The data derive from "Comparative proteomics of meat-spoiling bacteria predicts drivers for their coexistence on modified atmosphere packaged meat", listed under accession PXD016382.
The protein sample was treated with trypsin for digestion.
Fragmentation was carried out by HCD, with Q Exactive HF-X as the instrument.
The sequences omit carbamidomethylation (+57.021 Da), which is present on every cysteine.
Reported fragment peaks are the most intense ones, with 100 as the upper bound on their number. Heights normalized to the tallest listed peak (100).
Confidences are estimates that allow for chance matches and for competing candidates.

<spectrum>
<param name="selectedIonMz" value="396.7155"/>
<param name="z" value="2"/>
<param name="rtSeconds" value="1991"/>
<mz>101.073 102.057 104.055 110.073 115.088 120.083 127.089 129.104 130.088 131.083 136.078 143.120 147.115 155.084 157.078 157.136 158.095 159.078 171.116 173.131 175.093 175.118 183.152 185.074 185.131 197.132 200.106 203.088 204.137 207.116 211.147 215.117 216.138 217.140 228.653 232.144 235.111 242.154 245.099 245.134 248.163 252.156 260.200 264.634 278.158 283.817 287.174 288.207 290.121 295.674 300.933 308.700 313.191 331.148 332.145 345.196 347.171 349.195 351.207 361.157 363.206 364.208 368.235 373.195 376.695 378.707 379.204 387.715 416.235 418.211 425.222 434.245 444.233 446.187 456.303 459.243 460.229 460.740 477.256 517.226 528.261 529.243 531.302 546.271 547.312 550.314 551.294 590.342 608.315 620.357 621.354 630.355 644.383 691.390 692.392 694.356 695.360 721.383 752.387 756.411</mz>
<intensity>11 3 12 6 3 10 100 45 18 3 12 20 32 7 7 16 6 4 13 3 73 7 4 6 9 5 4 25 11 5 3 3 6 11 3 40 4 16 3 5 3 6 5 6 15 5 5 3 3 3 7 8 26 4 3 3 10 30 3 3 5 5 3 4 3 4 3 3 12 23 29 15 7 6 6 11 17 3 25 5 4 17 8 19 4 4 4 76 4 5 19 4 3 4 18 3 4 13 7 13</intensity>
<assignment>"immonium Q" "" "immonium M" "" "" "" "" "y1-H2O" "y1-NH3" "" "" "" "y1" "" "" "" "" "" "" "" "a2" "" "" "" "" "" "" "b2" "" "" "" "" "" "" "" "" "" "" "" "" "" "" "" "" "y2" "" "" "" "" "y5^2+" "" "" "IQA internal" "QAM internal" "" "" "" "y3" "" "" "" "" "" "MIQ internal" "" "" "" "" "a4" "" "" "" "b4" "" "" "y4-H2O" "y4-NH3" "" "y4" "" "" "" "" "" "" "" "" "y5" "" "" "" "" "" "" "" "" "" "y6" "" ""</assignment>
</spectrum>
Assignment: AMIQAMK - almost certain, 99%
Calculated mass: 791.4034 Da
Precursor mass error: +16.5 ppm
Share of listed intensity explained: 40%
Precursor neutral mass: 791.416 Da
Order not fixed by the main ion series: none